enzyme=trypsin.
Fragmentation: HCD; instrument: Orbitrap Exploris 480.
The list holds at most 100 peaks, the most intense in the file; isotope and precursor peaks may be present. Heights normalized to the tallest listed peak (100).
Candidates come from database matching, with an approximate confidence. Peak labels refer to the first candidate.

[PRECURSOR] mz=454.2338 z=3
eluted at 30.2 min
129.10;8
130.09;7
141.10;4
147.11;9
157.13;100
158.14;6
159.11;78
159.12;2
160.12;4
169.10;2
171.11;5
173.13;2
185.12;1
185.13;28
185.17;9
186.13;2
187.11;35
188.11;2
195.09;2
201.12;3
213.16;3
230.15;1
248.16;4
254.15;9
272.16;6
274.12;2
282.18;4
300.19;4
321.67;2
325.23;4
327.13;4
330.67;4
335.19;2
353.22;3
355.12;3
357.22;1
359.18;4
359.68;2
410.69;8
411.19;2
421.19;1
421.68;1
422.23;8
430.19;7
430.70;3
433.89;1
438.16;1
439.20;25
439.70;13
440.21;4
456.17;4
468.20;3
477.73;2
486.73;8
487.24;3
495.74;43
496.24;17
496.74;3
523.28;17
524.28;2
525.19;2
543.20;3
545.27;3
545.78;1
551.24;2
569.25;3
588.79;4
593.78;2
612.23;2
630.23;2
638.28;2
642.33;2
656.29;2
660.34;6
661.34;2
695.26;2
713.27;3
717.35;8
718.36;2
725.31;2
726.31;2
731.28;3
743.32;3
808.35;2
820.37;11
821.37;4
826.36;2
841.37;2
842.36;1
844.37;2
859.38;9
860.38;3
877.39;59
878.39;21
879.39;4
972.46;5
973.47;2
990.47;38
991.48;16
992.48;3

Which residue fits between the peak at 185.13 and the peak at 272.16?
The spacing of 87.03 matches serine (S), whose residue mass is 87.03.

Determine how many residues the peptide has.
A total of 14 residues.

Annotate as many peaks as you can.
a2+ (157.13); SV-CO internal (159.11); y9+ (877.39); y10++ (495.74); y10+ (990.47); SV internal (187.11); b2+ (185.13); y9++ (439.20); y9+ M+1 (878.39); y10++ M+1 (496.24); y5+ (523.28); y10+ M+1 (991.48); y9++ M+1 (439.70); y8+ (820.37); b3-H2O+ (254.15); y9-H2O+ (859.38); y1+ (147.11); VL-CO internal (185.17); y7+ (717.35); y8++ (410.69); y4+ (422.23); y10-H2O++ (486.73); y1-H2O+ (129.10); y9-H2O++ (430.19); y1-NH3+ (130.09); b3+ (272.16); y6+ (660.34); a2+ M+1 (158.14); y10-H2O+ (972.46); LG internal (171.11); LSV internal (300.19); SV-CO internal M+1 (160.12); y6++ (330.67); y12++ (588.79); y8+ M+1 (821.37); LSV-H2O internal (282.18); y2+ (248.16); y9+ M+2 (879.39); y7++ (359.18); y10++ M+2 (496.74); y10+ M+2 (992.48); b4-H2O+ (353.22); y9-H2O+ M+1 (860.38); LS internal (201.12); y11++ (545.27); y9-H2O++ M+1 (430.70); GCGH internal (355.12); VL internal (213.16); y10-H2O++ M+1 (487.24); y7+ M+1 (718.36); LS-CO internal (173.13); y3+ (335.19); y6+ M+1 (661.34); b2+ M+1 (186.13); y8++ M+1 (411.19); SV internal M+1 (188.11); y6-H2O+ (642.33); y6-H2O++ (321.67); LGC internal (274.12); y5+ M+1 (524.28); y7++ M+1 (359.68); SV-H2O internal (169.10); GH internal (195.09); y2-H2O+ (230.15); y11++ M+1 (545.78); SVLG internal (357.22)

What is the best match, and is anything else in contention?
ALSVLGCGHTSSTK (prob. 0.99)

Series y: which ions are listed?
y1, y2, y3, y4, y5, y6, y7, y8, y9, y10, y11 and y12.

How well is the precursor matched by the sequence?
-1.5 ppm, based on a calculated m/z of 454.2345.